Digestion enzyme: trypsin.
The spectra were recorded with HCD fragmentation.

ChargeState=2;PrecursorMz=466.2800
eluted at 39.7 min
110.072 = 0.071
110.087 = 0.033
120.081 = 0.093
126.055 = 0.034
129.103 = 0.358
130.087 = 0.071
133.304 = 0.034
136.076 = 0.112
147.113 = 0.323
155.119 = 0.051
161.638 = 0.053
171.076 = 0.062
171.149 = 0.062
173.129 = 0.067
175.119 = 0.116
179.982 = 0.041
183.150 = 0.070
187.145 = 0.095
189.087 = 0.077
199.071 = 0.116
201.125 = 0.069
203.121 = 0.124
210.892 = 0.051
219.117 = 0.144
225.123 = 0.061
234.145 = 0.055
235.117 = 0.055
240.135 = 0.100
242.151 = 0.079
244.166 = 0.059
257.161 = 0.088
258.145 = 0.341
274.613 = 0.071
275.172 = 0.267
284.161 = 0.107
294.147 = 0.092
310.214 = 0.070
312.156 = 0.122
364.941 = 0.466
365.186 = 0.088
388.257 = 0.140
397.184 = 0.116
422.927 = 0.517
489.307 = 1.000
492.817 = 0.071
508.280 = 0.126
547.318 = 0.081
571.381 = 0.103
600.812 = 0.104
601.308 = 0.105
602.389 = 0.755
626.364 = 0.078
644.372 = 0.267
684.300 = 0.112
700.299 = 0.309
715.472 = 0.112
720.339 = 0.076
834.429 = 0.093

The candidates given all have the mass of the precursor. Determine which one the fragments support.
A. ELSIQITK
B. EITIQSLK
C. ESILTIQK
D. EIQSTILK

Option C, ESILTIQK.

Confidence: firm
Peak assignments: 129.103: y1-H2O, 130.087: y1-NH3, 147.113: y1, 189.087: a2, 199.071: b2-H2O, 257.161: y2-H2O, 258.145: y2-NH3, 275.172: y2, 312.156: b3-H2O, 388.257: y3, 489.307: y4, 602.389: y5, 715.472: y6